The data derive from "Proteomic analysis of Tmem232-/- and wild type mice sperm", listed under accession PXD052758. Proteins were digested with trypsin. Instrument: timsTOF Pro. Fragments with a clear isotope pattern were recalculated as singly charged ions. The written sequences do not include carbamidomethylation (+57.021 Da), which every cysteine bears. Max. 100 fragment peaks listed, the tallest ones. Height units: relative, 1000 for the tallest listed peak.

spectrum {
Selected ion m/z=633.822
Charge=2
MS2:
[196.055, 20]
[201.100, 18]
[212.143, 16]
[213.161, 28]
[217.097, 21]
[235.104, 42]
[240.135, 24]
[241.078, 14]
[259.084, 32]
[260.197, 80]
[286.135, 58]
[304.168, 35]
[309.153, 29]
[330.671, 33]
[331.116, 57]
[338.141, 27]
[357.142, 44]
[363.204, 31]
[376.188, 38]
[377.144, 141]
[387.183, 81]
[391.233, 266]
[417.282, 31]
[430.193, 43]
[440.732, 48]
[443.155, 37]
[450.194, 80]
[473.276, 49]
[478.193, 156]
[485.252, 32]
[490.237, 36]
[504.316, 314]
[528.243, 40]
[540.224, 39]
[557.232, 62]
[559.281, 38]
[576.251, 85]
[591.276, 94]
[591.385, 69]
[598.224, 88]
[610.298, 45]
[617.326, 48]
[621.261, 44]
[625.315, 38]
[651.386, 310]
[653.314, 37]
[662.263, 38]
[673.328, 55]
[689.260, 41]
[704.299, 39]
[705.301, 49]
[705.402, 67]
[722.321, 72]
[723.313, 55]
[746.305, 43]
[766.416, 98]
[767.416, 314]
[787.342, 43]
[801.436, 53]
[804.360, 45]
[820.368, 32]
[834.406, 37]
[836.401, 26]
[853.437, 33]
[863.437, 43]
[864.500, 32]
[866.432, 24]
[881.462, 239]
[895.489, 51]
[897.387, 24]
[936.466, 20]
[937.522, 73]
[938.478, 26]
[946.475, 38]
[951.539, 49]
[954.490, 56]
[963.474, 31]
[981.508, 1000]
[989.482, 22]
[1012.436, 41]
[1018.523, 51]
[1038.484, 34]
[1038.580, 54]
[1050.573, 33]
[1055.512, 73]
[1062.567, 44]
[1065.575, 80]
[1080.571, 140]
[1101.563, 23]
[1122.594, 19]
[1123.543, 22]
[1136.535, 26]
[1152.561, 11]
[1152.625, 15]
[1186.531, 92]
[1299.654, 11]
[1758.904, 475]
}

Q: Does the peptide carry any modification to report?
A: None to report.

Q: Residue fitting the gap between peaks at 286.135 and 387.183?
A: Here the gap is 101.048, a match for threonine (T) with its residue mass of 101.048.

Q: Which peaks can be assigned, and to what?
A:
* 260.197 = y2
* 391.233 = y3
* 504.316 = y4
* 651.386 = y5
* 766.416 = y6
* 440.732 = y7²⁺
* 981.508 = y8
* 1080.571 = y9
* 286.135 = b3
* 387.183 = b4
* 863.437 = y7-NH3
* 1062.567 = y9-H2O
* 746.305 = b7-NH3
* 625.315 = parent-NH3²⁺
* 376.188 = internal-DFI
* 377.144 = internal-NDF
* 430.193 = internal-VTND
* 478.193 = internal-TNDF

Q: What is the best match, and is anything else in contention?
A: GEVTNDFIMLK (prob. 99%)